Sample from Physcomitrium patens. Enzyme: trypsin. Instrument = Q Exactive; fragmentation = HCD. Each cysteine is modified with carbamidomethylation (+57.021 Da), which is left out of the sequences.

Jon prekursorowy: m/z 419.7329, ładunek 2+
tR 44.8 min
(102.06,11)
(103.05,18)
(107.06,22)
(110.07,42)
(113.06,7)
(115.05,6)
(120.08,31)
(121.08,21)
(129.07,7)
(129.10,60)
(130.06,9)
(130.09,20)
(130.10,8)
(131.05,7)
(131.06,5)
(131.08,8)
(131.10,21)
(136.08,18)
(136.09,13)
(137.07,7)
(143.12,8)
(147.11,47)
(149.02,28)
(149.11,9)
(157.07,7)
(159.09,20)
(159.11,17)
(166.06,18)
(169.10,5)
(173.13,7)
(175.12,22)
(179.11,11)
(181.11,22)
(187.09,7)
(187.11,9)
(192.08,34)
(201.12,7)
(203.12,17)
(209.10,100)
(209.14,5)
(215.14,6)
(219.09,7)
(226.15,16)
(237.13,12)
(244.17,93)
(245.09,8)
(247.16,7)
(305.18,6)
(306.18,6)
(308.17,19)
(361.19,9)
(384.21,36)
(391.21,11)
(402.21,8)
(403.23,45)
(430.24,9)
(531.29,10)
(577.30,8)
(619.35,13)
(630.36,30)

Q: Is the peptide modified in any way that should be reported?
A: Modifications to report: none.

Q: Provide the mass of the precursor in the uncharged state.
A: Subtract 1.00728 from the m/z and multiply the result by 2: 837.451 Da.

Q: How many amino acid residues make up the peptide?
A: 7 residues in total.

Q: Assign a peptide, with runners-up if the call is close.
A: AHVTWPK
Probability: 99%

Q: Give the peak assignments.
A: {"110.07": "Imm-H", "129.10": "y1-H2O", "130.09": "y1-NH3", "147.11": "y1", "159.09": "Imm-W", "173.13": "internal VT-CO", "181.11": "a2", "201.12": "internal VT", "209.10": "b2", "209.14": "internal HV-CO", "226.15": "y2-H2O", "237.13": "internal HV", "244.17": "y2", "308.17": "b3", "384.21": "y6++", "391.21": "b4-H2O", "430.24": "y3", "531.29": "y4", "630.36": "y5"}

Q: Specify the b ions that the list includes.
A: b2 and b3.

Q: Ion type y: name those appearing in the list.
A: y1, y2, y3, y4, y5 and y6.

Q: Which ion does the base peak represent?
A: The annotation at m/z 209.10 is b2, which stands for the first 2 residues (AH), charge 1+.

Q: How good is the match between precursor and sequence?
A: The calculated m/z comes out at 419.7321, for an error of +1.8 ppm.